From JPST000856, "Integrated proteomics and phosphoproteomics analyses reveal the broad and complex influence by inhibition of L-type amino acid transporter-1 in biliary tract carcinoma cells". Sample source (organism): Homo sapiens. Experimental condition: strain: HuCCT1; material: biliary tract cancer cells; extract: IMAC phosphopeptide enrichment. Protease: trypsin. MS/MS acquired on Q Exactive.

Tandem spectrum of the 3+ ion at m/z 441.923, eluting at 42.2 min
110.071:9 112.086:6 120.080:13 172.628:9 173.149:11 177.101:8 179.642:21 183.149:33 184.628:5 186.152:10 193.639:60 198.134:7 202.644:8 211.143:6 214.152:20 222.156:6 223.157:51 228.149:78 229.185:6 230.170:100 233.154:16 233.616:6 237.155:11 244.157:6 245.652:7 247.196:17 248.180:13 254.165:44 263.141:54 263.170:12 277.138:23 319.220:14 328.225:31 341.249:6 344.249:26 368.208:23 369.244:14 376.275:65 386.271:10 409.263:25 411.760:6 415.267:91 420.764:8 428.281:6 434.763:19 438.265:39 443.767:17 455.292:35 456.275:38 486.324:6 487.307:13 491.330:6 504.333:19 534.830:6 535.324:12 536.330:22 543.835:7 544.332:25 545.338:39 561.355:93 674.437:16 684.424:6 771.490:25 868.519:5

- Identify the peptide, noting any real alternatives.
  (tmt)-RS(ph)PLGQK(tmt) - 0.99

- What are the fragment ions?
  230.17 -> whole tag, 561.36 -> y3, 228.15 -> b2-H3PO4++, 376.28 -> y1, 193.64 -> b1++, 455.29 -> b2-H3PO4, 771.49 -> y5, 409.26 -> parent-H3PO4+++, 544.33 -> y3-NH3, 277.14 -> b2++, 504.33 -> y2, 674.44 -> y4, 487.31 -> y2-NH3, 386.27 -> b1, 420.76 -> y6-H3PO4++, 486.32 -> y2-H2O, 244.16 -> y2-NH3++, 112.09 -> imm(R-NH3)

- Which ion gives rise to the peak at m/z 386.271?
  The identity of the m/z 386.271 peak is b1: the first residue (R), charge 1+.

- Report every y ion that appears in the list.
  y1, y2, y3, y4 and y5.

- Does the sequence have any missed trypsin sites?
  Missed after R1; count 1.

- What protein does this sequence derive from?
  Protein PMS2CL (PMS2CL, Q68D20), residues 58 to 64; the same sequence is also encoded elsewhere (other genes: 1).